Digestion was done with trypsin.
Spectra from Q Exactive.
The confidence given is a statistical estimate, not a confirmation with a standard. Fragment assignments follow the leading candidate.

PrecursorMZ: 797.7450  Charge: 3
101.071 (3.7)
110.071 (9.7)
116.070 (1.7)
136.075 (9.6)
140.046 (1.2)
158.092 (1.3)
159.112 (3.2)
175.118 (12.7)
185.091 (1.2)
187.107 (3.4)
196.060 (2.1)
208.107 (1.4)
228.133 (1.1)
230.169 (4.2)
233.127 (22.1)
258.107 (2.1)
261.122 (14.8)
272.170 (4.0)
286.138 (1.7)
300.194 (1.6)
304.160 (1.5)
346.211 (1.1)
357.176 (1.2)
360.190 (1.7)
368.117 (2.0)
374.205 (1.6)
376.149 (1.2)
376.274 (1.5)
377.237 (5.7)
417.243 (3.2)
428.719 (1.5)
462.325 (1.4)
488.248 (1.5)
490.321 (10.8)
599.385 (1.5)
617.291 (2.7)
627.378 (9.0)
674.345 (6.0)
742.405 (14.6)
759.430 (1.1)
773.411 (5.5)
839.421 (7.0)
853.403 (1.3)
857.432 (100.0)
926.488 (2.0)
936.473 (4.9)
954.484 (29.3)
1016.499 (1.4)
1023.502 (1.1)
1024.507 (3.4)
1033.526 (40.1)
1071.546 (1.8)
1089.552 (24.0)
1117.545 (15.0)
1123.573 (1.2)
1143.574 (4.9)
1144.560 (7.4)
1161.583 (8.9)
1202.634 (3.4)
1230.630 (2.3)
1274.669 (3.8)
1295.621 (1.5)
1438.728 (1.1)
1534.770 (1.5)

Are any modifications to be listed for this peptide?
Yes. Modification(s): a TMT 6/10/11-plex tag on the N-terminus.

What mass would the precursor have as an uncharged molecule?
2390.213 Da, obtained as 3 × (m/z − 1.00728).

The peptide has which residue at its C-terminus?
Arginine (R)

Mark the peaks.
y1 at 175.118 | y2 at 304.160 | y3 at 417.243 | y5 at 674.345 | y6 at 773.411 | y7 at 936.473 | y8 at 1033.526 | y9 at 1161.583 | y10 at 1274.669 | y12 at 1534.770 | b1 at 377.237 | b2 at 490.321 | b3 at 627.378 | b4 at 742.405 | b5 at 857.432 | b6 at 954.484 | b7 at 1117.545 | b8 at 1230.630 | y1-NH3 at 158.092 | y8-NH3 at 1016.499 | y9-H2O at 1143.574 | y9-NH3 at 1144.560 | b5-H2O at 839.421 | a2 at 462.325 | a3 at 599.385 | a6 at 926.488 | a7 at 1089.552 | a8 at 1202.634 | int(VQ) at 228.133 | int(PY-CO) at 233.127 | int(QE) at 258.107 | int(PY) at 261.122 | int(VQE) at 357.176 | int(PYV) at 360.190 | int(HDD) at 368.117 | int(PYI) at 374.205 | int(DPY) at 376.149 | int(QPYV) at 488.248 | int(PYVQE) at 617.291 | Imm-Q at 101.071 | Imm-H at 110.071 | Imm-Y at 136.075 | tag ion at 230.169

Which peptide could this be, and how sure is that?
(tmt)-FLHDDPYIQPYVQEIER (prob. 99%)

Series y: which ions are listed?
y1, y2, y3, y5, y6, y7, y8, y9, y10 and y12.

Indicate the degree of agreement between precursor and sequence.
The error is +0.9 ppm, given a calculated m/z of 797.7443.

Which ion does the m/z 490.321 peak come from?
The ion at m/z 490.321 is b2, corresponding to the first 2 residues (FL), charge 1+.

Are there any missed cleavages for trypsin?
No site was missed.